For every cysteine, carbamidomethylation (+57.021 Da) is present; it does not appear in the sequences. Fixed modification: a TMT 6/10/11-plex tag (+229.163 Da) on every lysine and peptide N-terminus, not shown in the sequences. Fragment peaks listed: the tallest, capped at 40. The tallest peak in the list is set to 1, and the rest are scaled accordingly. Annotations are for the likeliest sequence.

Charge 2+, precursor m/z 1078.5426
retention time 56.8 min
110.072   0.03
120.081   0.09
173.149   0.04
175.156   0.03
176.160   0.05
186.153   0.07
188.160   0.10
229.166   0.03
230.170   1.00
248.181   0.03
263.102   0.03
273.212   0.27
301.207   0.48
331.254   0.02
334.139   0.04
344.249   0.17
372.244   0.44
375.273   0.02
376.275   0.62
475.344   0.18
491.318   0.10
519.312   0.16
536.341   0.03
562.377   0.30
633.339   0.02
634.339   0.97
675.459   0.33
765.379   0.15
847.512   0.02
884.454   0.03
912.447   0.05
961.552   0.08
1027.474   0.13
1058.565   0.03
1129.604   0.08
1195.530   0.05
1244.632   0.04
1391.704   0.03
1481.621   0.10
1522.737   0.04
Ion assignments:
y1: 376.275
y2: 475.344
y3: 562.377
y4: 675.459
y6: 847.512
y8: 961.552
y9: 1058.565
y10: 1129.604
y11: 1244.632
y12: 1391.704
y13: 1522.737
b1: 301.207
b2: 372.244
b3: 519.312
b4: 634.339
b5: 765.379
b6: 912.447
b7: 1027.474
b9: 1195.530
b13: 1481.621
a1: 273.212
a2: 344.249
a3: 491.318
a6: 884.454
int(FD): 263.102
int(AFD): 334.139
imm F: 120.081
cleaved tag: 230.170
Interpretation: AAFDMFDAD[-18.0106]GGGDISVK, very likely, 90%
Explained intensity: 93%
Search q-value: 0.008
Protein's organism: Mus musculus

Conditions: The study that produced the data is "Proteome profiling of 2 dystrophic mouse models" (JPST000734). Sample species: Mus musculus. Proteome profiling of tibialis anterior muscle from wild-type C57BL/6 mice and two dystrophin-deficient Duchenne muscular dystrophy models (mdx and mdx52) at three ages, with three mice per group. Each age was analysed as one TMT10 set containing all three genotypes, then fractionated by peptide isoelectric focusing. Protein cleavage by trypsin. Peptides were fragmented with HCD and the spectra were recorded on Q Exactive.